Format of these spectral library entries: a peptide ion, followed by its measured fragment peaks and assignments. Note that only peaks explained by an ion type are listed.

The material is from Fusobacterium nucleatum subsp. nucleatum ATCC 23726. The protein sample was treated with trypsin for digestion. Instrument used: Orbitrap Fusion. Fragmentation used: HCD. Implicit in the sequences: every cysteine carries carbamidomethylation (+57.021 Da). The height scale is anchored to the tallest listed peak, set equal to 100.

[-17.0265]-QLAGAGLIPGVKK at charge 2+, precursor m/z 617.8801
129.066	5	internal AG
129.102	16	y(1)-H2O
130.086	3	y(1)-NH3
147.113	7	y(1)
155.081	10	internal PG
186.087	4	internal GAG
197.128	10	a(2)
225.124	3	b(2)
228.171	4	internal VK
242.150	3	internal LAG
254.150	19	internal PGV
257.125	4	internal AGAG
257.197	4	y(2)-H2O
268.166	12	a(3)
275.208	17	y(2)
296.161	44	b(3)
299.172	6	internal GAGL
325.187	8	a(4)
353.182	43	b(4)
367.233	3	internal IPGV
374.276	3	y(3)
382.245	18	internal PGVK
396.225	7	a(5)
424.220	27	b(5)
431.298	6	y(4)
453.246	4	a(6)
481.241	51	b(6)
528.351	100	y(5)
594.326	4	b(7)
641.435	21	y(6)
754.520	4	y(7)
811.541	31	y(8)
882.577	7	y(9)
939.599	6	y(10)
Assignment confidence: firm

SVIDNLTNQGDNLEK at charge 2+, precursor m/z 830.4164
147.113	41	y(1)
159.113	100	a(2)
187.108	68	b(2)
258.146	39	y(2)-H2O
276.156	30	y(2)
343.162	49	internal IDN
503.284	32	y(4)
675.333	59	y(6)
786.367	30	y(7)-NH3
803.395	17	y(7)
900.408	15	y(8)-NH3
917.436	42	y(8)
1001.457	16	y(9)-NH3
1018.483	85	y(9)
1131.566	21	y(10)
1245.615	15	y(11)
1360.645	20	y(12)
Assignment confidence: firm

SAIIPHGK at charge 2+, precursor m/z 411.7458
110.071	25	immonium H
129.102	100	y(1)-H2O
130.086	30	y(1)-NH3
131.082	59	a(2)
147.113	39	y(1)
159.077	21	b(2)
186.124	10	y(2)-H2O
204.135	16	y(2)
244.166	27	a(3)
272.161	8	b(3)
276.167	15	y(5)^2
341.194	41	y(3)
420.236	30	y(4)-H2O
438.247	50	y(4)
551.331	10	y(5)
Assignment confidence: firm

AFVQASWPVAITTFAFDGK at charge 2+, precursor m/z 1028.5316
159.092	18	immonium W
169.134	18	internal PV-CO
191.118	62	a(2)
197.129	29	internal PV
200.104	27	internal QA
204.135	38	y(2)
219.113	100	b(2)
228.135	60	internal VQ
231.114	17	internal TF-H2O
249.124	14	internal TF
268.167	74	internal PVA
269.125	26	internal QAS-H2O
287.136	13	internal QAS
299.173	19	internal VQA
318.182	37	b(3)
319.162	61	y(3)
334.141	14	internal AFD
375.204	18	internal FVQ
381.251	40	internal PVAI
421.211	14	internal TTFA
466.231	46	y(4)
482.299	15	internal PVAIT
517.280	20	b(5)
537.269	40	y(5)
586.301	12	b(6)-H2O
684.338	36	y(6)
772.381	15	b(7)-H2O
785.386	22	y(7)
886.434	43	y(8)
999.517	18	y(9)
1070.555	26	y(10)
1248.665	13	y(12)-H2O
1249.653	14	y(12)-NH3
1266.677	82	y(12)
Assignment confidence: firm